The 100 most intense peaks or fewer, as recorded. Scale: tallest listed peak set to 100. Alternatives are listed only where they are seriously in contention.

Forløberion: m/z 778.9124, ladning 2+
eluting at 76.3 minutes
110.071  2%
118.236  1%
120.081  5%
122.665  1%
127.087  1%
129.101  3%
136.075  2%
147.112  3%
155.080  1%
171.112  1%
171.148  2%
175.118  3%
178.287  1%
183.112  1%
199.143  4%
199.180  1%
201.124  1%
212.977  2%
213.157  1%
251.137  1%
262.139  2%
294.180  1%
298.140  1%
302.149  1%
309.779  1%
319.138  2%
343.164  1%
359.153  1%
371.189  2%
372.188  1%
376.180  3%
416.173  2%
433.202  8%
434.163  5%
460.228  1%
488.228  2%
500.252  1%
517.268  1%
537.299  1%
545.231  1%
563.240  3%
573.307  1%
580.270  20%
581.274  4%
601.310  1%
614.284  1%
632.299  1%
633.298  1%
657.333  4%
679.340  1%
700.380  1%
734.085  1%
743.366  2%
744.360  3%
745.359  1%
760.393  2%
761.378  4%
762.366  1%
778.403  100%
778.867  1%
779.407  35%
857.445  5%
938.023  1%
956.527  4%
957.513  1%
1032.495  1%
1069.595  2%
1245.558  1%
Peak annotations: 175.118: y1, 657.333: y7, 744.360: y8, 857.445: y9, 1069.595: y11, 155.080: b2, 302.149: b3, 488.228: b4, 601.310: b5, 700.380: b6, 127.087: a2, 120.081: imm. F, 745.359: y8 13C
Hits:
1. GPFWLVLSPGGAAER, confident
Formula: C73H109N19O19
Calculated monoisotopic mass: 1555.8147 Da
Precursor mass error: -2.9 ppm
Intensity explained: 11%
Bonds covered: 8 of 14
Protein match: Na(+)/H(+) exchange regulatory cofactor NHE-RF4 (NHERF4, F6PWA6)
Order not fixed by the main ion series: G1-P2, P9-E14

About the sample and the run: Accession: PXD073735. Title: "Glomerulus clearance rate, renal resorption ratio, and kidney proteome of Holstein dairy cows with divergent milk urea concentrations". Origin (species): Bos taurus. Recorded for this sample: strain: German Holstein; material: kidney cortex and medulla; medium: total mixed ration, 15% crude protein. The digestion used trypsin. Mass spectrometer: Q Exactive HF.